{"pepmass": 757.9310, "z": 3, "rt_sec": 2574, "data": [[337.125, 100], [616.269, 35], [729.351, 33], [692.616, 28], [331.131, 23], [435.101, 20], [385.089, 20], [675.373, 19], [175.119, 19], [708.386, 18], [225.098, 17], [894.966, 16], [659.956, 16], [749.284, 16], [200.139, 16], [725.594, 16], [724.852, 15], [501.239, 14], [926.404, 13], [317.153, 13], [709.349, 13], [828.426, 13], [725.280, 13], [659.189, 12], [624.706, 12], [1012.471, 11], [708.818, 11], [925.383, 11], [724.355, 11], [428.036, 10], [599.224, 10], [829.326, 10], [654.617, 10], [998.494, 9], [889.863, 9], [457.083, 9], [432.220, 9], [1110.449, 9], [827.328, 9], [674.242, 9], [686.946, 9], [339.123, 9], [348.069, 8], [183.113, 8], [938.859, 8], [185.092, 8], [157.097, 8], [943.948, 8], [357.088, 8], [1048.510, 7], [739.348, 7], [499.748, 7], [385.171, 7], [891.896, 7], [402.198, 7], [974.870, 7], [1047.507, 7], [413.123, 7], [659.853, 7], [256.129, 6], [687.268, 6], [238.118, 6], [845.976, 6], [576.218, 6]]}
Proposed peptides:
1. KASDDS(+79.97)NEHS(+79.97)DVIDS(+79.97)QER: 0.75
2. KAS(+79.97)DDSNEHS(+79.97)DVIDS(+79.97)QER: 0.05
3. none of these: 0.20
Assigned peaks, taking the likeliest candidate: 616.269: y5-H3PO4 | 729.351: y6-H3PO4 | 175.119: y1 | 200.139: b2 | 501.239: y4-H3PO4 | 926.404: y7 | 828.426: y7-H3PO4 | 725.280: precursor-H3PO4(3+) | 624.706: b11-H3PO4(2+) | 599.224: y4 | 829.326: b8-H3PO4 | 432.220: y3 | 1110.449: y9-H3PO4 | 827.328: y6 | 674.242: b12-H3PO4(2+) | 183.113: b2-NH3 | 385.171: b4-NH3 | 402.198: b4

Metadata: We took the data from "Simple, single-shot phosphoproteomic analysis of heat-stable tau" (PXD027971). The study's record names Macaca mulatta and Rattus norvegicus. Sample conditions: material: dorsolateral prefrontal cortex; time: 28.6 years of age; age group: aged; extract: heat-stable fraction, TiO2 phosphopeptide enrichment. The sample was digested using trypsin. Analysis was carried out on Q Exactive.